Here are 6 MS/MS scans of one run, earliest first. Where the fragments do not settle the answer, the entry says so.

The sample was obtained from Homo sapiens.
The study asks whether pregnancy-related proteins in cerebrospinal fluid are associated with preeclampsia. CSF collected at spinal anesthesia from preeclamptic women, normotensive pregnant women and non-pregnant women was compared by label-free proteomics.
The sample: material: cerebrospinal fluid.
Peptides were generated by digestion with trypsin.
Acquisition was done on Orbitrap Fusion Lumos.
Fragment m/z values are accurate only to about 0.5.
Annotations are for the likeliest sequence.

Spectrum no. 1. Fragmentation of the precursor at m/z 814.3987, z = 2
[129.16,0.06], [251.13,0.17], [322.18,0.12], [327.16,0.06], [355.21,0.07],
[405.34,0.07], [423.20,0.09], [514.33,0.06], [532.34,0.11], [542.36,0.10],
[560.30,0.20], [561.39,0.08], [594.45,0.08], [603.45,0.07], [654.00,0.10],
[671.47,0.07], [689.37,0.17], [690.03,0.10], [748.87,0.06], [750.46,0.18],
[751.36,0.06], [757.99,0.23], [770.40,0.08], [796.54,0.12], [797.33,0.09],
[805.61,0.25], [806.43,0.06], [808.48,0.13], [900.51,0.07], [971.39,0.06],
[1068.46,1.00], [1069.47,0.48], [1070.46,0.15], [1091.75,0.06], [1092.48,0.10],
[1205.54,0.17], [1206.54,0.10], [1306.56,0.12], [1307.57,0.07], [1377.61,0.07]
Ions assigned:
671.47: y5
900.51: y8
971.39: y9
1068.46: y10
1205.54: y11
603.45: y11²⁺
1306.56: y12
654.00: y12²⁺
1377.61: y13
689.37: y13²⁺
757.99: y14²⁺
251.13: b2
322.18: b3
423.20: b4
560.30: b5
594.45: y11-H2O²⁺
748.87: y14-H2O²⁺
405.34: b4-H2O
542.36: b5-H2O
532.34: a5
805.61: prec-H2O²⁺
561.39: b5+i
1069.47: y10+i
1206.54: y11+i
1307.57: y12+i
Possible identities:
1. LHATHPAGTAHQAC[Carbamidomethyl]R | high, 99%
PTMs: carbamidomethylation on C14 | Mass error: +1.9 ppm | Cleavages seen: 8 of 14 | Source protein: Transmembrane protein 132A (TMEM132A, Q24JP5) | Taxon: Homo sapiens

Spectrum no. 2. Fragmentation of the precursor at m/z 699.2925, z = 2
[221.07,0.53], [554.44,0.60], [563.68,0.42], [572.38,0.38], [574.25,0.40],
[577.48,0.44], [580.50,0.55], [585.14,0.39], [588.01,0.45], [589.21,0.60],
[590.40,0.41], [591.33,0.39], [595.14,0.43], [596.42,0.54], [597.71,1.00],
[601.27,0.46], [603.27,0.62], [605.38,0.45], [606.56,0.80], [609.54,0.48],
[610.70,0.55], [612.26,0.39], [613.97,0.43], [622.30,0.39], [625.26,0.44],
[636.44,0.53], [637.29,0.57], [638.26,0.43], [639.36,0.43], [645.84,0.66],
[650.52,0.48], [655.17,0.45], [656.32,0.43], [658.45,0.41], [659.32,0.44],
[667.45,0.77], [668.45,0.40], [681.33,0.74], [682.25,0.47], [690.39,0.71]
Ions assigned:
690.39: prec-H2O²⁺
Possible identities:
1. SDMVM[Oxidation]MHEHHK | very low, 35%
2. SDMVMM[Oxidation]HEHHK | very low, 15%
3. SDM[Oxidation]VMMHEHHK | very low, 5%

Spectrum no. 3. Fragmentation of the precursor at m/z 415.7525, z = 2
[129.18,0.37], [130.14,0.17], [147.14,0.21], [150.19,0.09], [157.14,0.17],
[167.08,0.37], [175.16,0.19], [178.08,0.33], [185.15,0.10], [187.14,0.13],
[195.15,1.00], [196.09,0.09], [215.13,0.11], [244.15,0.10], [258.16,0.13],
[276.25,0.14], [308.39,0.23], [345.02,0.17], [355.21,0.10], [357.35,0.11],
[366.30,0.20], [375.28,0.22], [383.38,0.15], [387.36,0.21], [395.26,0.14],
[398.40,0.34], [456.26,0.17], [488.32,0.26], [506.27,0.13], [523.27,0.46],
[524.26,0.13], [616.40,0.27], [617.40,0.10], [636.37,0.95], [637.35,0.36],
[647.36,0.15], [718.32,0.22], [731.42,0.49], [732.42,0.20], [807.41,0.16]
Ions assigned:
147.14: y1
276.25: y2
375.28: y3
488.32: y4
616.40: y5
731.42: y6
366.30: y6²⁺
215.13: b2
456.26: b4
129.18: y1-H2O
258.16: y2-H2O
187.14: a2
617.40: y5+i
732.42: y6+i
Possible identities:
1. VDKLVEK | fairly high, 95%
PTMs: none | Mass error: -0.6 ppm | Cleavages seen: 6 of 6 | Source protein: Neuroblastoma suppressor of tumorigenicity 1 (NBL1, P41271) | Taxon: Homo sapiens

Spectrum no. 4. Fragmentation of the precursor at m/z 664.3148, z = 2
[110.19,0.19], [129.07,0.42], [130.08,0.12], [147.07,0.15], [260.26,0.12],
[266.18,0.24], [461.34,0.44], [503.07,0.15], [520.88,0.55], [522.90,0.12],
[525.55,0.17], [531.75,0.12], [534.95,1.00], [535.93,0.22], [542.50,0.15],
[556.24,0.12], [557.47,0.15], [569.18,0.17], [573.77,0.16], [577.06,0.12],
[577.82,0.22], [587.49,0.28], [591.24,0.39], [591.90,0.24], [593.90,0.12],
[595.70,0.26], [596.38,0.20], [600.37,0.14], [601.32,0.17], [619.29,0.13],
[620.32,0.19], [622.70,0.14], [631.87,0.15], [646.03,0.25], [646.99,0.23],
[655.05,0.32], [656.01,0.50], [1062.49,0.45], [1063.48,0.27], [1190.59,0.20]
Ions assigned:
147.07: y1
260.26: y2
1062.49: y8
531.75: y8²⁺
1190.59: y9
595.70: y9²⁺
266.18: b2
461.34: b7²⁺
534.95: b8²⁺
591.24: b9²⁺
129.07: y1-H2O
522.90: y8-H2O²⁺
655.05: prec-H2O²⁺
1063.48: y8+i
Possible identities:
1. HKDEC[Carbamidomethyl]HNFIK | high, 99%
PTMs: carbamidomethylation on C5 | Mass error: +0.9 ppm | Cleavages seen: 5 of 9

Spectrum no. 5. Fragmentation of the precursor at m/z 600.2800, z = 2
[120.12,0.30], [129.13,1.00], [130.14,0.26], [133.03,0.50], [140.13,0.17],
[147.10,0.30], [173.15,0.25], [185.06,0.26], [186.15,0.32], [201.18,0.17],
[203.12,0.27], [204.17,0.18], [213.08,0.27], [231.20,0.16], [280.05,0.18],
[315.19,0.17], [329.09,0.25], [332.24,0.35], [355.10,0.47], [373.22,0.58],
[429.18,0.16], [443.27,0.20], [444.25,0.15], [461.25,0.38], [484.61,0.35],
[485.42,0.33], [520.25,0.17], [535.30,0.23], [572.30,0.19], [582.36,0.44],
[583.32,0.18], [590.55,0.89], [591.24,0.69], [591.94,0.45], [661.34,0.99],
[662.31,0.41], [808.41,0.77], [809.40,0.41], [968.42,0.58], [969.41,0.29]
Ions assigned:
147.10: y1
332.24: y3
461.25: y4
661.34: y6
808.41: y7
968.42: y8
484.61: y8²⁺
535.30: y9²⁺
231.20: b2
129.13: y1-H2O
315.19: y3-NH3
443.27: y4-H2O
572.30: y5-H2O
213.08: b2-H2O
520.25: b4-H2O
203.12: a2
590.55: prec-H2O²⁺
120.12: immonium F
662.31: y6+i
809.40: y7+i
969.41: y8+i
Possible identities:
1. ETC[Carbamidomethyl]FAEEGKK at M+1 | fairly high, 90%
PTMs: carbamidomethylation on C3 | Cleavages seen: 7 of 9

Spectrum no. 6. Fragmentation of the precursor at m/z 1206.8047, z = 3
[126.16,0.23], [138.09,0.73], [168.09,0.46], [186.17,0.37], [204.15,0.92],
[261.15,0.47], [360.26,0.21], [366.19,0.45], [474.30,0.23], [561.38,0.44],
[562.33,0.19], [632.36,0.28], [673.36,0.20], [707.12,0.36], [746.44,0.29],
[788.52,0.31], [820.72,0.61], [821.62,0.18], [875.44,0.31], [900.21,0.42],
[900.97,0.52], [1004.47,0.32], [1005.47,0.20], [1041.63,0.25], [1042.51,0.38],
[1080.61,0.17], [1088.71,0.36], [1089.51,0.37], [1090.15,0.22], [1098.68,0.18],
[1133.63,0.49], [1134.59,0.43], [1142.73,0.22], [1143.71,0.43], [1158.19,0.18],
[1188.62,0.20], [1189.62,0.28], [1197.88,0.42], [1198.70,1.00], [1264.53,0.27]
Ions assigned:
261.15: y2
360.26: y3
474.30: y4
561.38: y5
632.36: y6
746.44: y7
875.44: y8
1004.47: y9
1133.63: y10
1264.53: y11
562.33: y5+i
1005.47: y9+i
1134.59: y10+i
Possible identities:
1. M[Oxidation]QEDEFDQGNQEQEDNSNAEMEEENASNVNK | medium, 70%
2. MQEDEFDQGNQEQEDNSNAEM[Oxidation]EEENASNVNK | very low, 15%
Source protein: SPARC-like protein 1 (SPARCL1, Q14515) | Taxon: Homo sapiens